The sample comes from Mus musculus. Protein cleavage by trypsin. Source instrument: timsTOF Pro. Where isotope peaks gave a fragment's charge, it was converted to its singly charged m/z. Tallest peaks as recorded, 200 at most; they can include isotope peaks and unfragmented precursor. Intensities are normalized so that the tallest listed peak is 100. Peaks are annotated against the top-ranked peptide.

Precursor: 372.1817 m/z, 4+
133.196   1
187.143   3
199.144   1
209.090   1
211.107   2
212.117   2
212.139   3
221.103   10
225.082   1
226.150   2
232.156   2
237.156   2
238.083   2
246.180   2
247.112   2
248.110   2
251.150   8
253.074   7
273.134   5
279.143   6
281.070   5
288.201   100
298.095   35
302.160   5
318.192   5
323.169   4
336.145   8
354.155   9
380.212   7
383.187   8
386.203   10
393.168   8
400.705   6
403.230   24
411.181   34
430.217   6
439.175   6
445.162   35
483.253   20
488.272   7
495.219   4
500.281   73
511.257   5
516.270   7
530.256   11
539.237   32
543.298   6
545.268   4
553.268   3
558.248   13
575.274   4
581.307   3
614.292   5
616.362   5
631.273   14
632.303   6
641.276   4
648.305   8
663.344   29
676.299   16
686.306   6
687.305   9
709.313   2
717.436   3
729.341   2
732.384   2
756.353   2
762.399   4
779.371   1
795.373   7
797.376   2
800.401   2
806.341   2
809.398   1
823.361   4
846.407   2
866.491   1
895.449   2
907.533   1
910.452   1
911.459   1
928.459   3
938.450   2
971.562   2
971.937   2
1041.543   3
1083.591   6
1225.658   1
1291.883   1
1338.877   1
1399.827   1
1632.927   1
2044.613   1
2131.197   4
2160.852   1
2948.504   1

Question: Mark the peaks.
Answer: 251.150 -> int(HI); 288.201 -> y2; 298.095 -> int(C[Carbamidomethyl]H); 323.169 -> y5-H2O²⁺; 386.203 -> y3-NH3; 400.705 -> y6²⁺; 403.230 -> y3; 411.181 -> int(C[Carbamidomethyl]HI); 445.162 -> b3; 483.253 -> y4-NH3; 500.281 -> y4; 516.270 -> int(HIQH); 530.256 -> a4; 539.237 -> int(C[Carbamidomethyl]HIQ); 558.248 -> b4; 663.344 -> y5; 686.306 -> b5; 795.373 -> a6; 800.401 -> y6; 806.341 -> b6-NH3; 823.361 -> b6; 910.452 -> y7-H2O; 911.459 -> y7-H2O M+1; 928.459 -> y7; 1041.543 -> y8

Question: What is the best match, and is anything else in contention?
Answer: FC[Carbamidomethyl]HIQHYPDIR (0.99)